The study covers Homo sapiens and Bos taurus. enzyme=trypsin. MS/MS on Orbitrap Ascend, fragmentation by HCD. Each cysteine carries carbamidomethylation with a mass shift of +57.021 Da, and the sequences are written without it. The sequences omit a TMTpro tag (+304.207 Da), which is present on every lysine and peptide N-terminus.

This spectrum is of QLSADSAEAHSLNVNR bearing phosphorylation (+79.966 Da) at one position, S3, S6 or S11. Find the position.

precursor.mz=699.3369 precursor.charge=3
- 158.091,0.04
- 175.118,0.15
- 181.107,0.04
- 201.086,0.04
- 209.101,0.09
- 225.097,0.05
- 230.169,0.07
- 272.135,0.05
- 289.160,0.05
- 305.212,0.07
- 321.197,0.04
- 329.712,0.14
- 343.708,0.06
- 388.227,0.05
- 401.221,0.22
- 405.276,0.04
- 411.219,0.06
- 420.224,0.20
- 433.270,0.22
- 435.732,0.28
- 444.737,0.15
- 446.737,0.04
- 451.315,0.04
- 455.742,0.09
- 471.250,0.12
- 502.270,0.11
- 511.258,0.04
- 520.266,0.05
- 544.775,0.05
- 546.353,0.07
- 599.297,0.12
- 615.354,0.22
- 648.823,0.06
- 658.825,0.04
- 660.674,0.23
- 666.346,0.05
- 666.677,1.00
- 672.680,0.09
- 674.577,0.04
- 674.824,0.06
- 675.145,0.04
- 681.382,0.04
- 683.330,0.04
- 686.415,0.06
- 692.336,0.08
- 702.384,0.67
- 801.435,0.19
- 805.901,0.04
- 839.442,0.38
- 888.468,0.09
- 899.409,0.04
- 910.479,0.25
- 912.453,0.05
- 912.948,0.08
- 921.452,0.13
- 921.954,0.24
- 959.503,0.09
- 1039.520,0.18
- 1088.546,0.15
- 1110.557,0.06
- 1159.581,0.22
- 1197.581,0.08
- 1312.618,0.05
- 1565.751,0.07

Evidence: y11(2+) at 599.297, y11 at 1197.581 and y12 at 1312.618. Fits S3. Does not fit S6. On the basis of y6 at 702.384, y7 at 839.442 and y8 at 910.479, the site that fits is S3, not S11. The site is S3: QLS(ph)ADSAEAHSLNVNR.

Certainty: very strong
Assignments: {"y1 +R": 175.118, "y2 +N": 289.160, "y3 +V": 388.227, "y4 +N": 502.270, "y5 +L": 615.354, "y6 +S": 702.384, "y7 +H": 839.442, "y7(2+)": 420.224, "y8 +A": 910.479, "y8(2+)": 455.742, "y9 +E": 1039.520, "y9(2+)": 520.266, "y10 +A": 1110.557, "y11 +S": 1197.581, "y11(2+)": 599.297, "y12 +D": 1312.618, "y13(2+) +A": 692.336, "b1 +Q": 433.270, "b2 +L": 546.353, "b5 +S(ph)AD": 899.409, "y1-NH3": 158.091, "y2-NH3": 272.135, "y7-H2O(2+)": 411.219, "y8-H2O(2+)": 446.737, "y9-H2O(2+)": 511.258, "y13-H2O(2+)": 683.330, "y15-H3PO4": 1565.751, "b4-H3PO4": 686.415, "b5-H3PO4": 801.435, "b6-H3PO4": 888.468, "b7-H3PO4": 959.503, "b8-H3PO4": 1088.546, "b9-H3PO4": 1159.581, "b10-H3PO4(2+)": 648.823, "b13-H3PO4(2+)": 805.901, "b15-H3PO4(2+)": 912.453, "a1": 405.276, "precursor-H3PO4(3+)": 666.677, "int. AH-CO": 181.107, "int. AE": 201.086, "int. AH": 209.101, "int. HS": 225.097, "intact tag": 305.212, "b15-H3PO4(2+)+i": 912.948}